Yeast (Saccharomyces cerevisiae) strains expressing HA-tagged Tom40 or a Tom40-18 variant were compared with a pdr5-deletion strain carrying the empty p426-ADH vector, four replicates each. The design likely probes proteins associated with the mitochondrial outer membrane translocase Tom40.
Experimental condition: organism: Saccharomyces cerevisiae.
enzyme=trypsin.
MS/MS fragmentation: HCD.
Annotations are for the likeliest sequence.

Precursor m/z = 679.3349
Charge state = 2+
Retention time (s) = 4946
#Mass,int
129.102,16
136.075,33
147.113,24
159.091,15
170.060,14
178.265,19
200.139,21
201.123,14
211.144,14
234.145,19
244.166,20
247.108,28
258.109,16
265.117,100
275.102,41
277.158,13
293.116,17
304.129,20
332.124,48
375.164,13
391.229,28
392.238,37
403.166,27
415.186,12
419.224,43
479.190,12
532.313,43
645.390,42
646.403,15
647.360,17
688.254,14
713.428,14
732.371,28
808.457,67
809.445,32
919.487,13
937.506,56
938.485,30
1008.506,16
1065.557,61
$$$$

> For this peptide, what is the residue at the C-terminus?
K (lysine).

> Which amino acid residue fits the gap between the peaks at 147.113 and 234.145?
The match is serine (S): gap 87.032, residue mass 87.032.

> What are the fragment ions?
y_1-H2O = 129.10, imm. Y = 136.08, y_1 = 147.11, y_2 = 234.15, internal GAE = 258.11, a_2 = 265.12, b_2-H2O = 275.10, b_2 = 293.12, b_3-H2O = 332.12, y_4 = 419.22, y_5 = 532.31, y_6 = 645.39, y_7 = 808.46, y_8-H2O = 919.49, y_8 = 937.51, y_10 = 1065.56

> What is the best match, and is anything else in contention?
EYGAEYLINASK
Estimated confidence: very strong

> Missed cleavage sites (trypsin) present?
Count: 0.

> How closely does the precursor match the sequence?
That is an error of -0.7 ppm, since the calculated m/z is 679.3353.

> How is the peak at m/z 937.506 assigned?
m/z 937.506 is due to y_8, that is, the last 8 residues (EYLINASK), charge 1+.